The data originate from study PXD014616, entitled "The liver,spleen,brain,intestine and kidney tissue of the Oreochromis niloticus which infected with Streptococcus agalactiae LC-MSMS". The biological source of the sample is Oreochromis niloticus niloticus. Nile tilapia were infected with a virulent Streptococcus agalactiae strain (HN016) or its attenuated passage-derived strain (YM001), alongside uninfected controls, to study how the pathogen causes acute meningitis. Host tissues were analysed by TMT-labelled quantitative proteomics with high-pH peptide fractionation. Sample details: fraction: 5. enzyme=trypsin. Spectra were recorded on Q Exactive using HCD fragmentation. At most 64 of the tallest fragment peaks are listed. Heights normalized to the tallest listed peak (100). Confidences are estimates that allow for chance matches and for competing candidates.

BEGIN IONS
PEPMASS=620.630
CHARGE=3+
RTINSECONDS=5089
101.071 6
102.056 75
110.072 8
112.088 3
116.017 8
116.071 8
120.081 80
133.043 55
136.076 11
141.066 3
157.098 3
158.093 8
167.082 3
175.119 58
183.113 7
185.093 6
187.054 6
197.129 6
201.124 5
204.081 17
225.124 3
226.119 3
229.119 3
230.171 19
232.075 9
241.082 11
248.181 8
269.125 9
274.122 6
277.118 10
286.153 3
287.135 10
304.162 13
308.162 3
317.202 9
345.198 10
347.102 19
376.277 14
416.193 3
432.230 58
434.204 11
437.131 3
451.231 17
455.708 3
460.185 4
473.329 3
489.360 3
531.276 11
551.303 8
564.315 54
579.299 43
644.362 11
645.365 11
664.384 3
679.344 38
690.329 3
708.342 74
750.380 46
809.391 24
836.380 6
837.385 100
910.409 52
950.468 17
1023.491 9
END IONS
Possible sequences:
1. [+229.1629]-SDFEELC[+57.0215]ADLFER	firm
Calculated mass: 1858.8610 Da | Bond coverage: 12 of 12 | Source protein: Hypoxia up-regulated protein 1 (HYOU1, A0A669BHA9) | Location: 338-350 | Protein's organism: Oreochromis niloticus | Observed mass: 1858.868 Da
Matched peaks:
- Imm-E, 102.056
- Imm-R-NH3, 112.088
- Imm-F, 120.081
- Imm-C(cam), 133.043
- y1-NH3, 158.093
- y1, 175.119
- int. DL-CO, 201.124
- int. C[+57.0215]A-CO, 204.081
- y3++, 226.119
- int. DL, 229.119
- intact tag, 230.171
- int. C[+57.0215]A, 232.075
- int. LC[+57.0215], 274.122
- int. FE, 277.118
- y2-H2O, 286.153
- y2-NH3, 287.135
- y2, 304.162
- b1, 317.202
- int. C[+57.0215]AD, 347.102
- b2, 432.230
- y3-NH3, 434.204
- y3, 451.231
- y7++, 455.708
- int. LC[+57.0215]AD, 460.185
- a3, 551.303
- y4, 564.315
- b3, 579.299
- y5, 679.344
- b4-H2O, 690.329
- b4, 708.342
- y6, 750.380
- a5, 809.391
- b5, 837.385
- y7, 910.409
- b6, 950.468
- y8, 1023.491